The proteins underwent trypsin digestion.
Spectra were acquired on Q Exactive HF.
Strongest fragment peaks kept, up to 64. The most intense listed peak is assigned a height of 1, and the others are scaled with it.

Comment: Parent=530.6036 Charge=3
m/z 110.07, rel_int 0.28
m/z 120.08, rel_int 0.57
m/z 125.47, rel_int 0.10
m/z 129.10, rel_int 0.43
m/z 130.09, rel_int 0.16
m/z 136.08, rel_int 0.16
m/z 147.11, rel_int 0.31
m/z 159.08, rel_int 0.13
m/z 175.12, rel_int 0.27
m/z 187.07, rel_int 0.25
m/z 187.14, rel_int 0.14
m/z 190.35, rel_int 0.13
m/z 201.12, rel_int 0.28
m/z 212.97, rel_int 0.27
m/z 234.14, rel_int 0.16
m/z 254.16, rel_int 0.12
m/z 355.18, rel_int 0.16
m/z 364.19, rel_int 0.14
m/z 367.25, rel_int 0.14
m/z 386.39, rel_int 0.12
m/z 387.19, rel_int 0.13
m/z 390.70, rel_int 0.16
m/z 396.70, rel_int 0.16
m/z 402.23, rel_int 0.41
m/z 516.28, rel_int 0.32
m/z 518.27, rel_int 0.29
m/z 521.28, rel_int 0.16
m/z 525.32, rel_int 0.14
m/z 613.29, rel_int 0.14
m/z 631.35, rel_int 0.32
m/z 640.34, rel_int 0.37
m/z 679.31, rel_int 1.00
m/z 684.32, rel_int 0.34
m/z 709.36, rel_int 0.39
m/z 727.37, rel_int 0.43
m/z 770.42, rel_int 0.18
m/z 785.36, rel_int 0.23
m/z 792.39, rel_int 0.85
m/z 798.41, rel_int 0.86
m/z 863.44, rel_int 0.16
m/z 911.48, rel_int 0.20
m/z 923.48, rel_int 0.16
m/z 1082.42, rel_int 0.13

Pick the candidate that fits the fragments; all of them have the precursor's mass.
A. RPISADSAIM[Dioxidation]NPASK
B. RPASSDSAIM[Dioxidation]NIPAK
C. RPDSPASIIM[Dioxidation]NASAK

A
Matched fragment ions of the b and y series: 16 for A, 2 for B and 2 for C.

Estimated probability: 90%
Assignments:
y6 679.31
b8 798.41
y7 792.39
y1-18 129.10
b7 727.37
y4 402.23
b7-18 709.36
b6 640.34
y5 516.28
y1 147.11
internal IS 201.12
b3-18^2 175.12
internal AD 187.07
b9 911.48
a8 770.42
y2 234.14
b7-18^2 355.18
y7^2 396.70
b8-18^2 390.70
y8 863.44
y1-17 130.09
b3 367.25
b5 525.32
b7^2 364.19
internal SA 159.08
b2 254.16